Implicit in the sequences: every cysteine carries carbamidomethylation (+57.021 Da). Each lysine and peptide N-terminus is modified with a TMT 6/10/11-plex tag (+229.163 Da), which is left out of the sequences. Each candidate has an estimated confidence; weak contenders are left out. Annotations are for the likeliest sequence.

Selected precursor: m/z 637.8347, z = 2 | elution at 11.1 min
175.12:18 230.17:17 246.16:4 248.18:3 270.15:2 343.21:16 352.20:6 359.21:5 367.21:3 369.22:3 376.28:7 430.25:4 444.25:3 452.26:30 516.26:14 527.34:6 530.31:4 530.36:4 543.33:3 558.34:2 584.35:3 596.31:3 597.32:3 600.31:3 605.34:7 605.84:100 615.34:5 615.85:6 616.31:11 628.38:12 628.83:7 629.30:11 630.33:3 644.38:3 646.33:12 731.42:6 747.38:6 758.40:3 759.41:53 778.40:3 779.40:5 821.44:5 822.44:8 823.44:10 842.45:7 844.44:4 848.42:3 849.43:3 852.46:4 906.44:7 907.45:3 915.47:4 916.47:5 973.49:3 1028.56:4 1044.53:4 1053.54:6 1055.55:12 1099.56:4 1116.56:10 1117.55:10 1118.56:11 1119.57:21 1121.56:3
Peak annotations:
- 175.12: y1 +R
- 369.22: y3 +PP
- 516.26: y4 +M[Oxidation]
- 359.21: b1 +E
- 430.25: b2 +A
- 543.33: b3 +L
- 644.38: b4 +T
- 759.41: b5 +D
- 906.44: b6 +M[Oxidation]
- 352.20: y3-NH3
- 452.26: y4-CH4SO
- 852.46: y8-CH4SO
- 842.45: b6-CH4SO
- 605.84: precursor-CH4SO++
- 628.83: precursor-H2O++
- 230.17: cleaved tag
Candidates, best first:
1. EALTDM[Oxidation]PPR, secure, 99%
Modifications: oxidation on M6
Error: +0.7 ppm
Matched intensity: 49%
Species: Chlamydomonas reinhardtii

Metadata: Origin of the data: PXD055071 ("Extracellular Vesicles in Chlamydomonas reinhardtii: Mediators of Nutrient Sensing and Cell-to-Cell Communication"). Taxon: Chlamydomonas reinhardtii. Sample details: material: extracellular vesicles from culture medium. The peptides come from proteins digested with trypsin. Acquisition details: instrument Orbitrap Fusion, fragmentation HCD.